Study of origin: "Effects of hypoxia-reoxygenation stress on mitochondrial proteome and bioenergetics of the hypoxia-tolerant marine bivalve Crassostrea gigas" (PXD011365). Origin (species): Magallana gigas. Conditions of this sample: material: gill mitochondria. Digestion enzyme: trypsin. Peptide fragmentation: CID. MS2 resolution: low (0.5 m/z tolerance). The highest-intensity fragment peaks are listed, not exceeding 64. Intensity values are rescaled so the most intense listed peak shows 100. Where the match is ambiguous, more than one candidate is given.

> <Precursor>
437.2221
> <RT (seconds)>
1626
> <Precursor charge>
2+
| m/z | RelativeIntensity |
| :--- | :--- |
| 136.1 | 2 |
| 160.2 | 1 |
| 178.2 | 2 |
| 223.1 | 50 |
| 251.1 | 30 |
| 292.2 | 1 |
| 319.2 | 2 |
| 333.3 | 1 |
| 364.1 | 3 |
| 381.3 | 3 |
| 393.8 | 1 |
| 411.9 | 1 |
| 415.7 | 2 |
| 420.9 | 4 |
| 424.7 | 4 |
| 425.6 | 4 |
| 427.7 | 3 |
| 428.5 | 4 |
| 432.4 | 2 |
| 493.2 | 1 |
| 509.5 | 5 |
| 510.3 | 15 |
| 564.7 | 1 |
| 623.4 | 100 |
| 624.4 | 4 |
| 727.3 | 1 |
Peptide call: SYIEYAK (99%)
Precursor mass error: +1.9 ppm | Matched intensity: 83% | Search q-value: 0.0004 | Precursor neutral mass: 872.430 Da | Order not fixed by the main ion series: S1-Y2, Y5-A6
Explained peaks: imm Y = 136.1 | a2 = 223.1 | b2 = 251.1 | y3 = 381.3 | y4 = 510.3 | y5 = 623.4 | y5 M+1 = 624.4 | b6 = 727.3